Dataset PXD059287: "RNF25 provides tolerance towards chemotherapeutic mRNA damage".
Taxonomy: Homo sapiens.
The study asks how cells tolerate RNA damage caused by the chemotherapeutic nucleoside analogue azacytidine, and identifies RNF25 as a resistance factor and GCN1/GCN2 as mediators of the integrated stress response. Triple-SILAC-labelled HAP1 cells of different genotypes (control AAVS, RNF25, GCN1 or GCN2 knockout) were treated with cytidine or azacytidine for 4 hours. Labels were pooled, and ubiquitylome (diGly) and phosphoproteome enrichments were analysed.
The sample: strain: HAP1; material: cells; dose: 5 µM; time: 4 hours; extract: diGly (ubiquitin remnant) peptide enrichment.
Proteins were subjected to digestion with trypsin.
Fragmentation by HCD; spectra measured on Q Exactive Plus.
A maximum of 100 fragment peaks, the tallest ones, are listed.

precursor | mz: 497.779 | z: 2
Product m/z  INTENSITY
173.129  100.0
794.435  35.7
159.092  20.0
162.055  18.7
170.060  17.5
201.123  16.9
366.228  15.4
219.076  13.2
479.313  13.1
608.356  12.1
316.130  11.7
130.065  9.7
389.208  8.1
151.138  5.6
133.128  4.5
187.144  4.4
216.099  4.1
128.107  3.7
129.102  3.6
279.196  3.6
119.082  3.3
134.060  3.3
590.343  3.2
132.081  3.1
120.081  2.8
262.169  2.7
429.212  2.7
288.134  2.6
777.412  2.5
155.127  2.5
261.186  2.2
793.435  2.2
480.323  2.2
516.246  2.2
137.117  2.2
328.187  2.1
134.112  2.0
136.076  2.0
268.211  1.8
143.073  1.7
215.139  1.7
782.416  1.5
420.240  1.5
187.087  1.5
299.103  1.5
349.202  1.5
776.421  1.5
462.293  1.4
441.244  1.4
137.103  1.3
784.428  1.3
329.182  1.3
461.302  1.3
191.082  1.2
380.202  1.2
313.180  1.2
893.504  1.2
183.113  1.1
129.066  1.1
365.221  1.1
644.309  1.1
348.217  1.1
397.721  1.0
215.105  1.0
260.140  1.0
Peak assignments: {"y1+": 151.138, "y2+": 279.196, "y3+": 366.228, "y4+": 479.313, "y5+": 608.356, "y6+": 794.435, "y6++": 397.721, "y7+": 893.504, "b2+": 201.123, "b4+": 516.246, "y1-H2O+": 133.128, "y1-NH3+": 134.112, "y2-H2O+": 261.186, "y2-NH3+": 262.169, "y3-H2O+": 348.217, "y3-NH3+": 349.202, "y4-H2O+": 461.302, "y5-H2O+": 590.343, "y6-H2O+": 776.421, "y6-NH3+": 777.412, "y6-NH3++": 389.208, "b2-H2O+": 183.113, "a2+": 173.129, "internal SQ": 216.099, "internal WE-CO": 288.134, "internal WE": 316.130, "internal ISQ": 329.182, "internal WEI": 429.212, "Imm-W": 159.092}
Proposed peptide: TVWEISQK[+4.0251], very high
Formula: C45H67[2H]4N11O14; Calculated monoisotopic mass: 993.5433 Da; Explained intensity: 70%; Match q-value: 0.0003; Species: Homo sapiens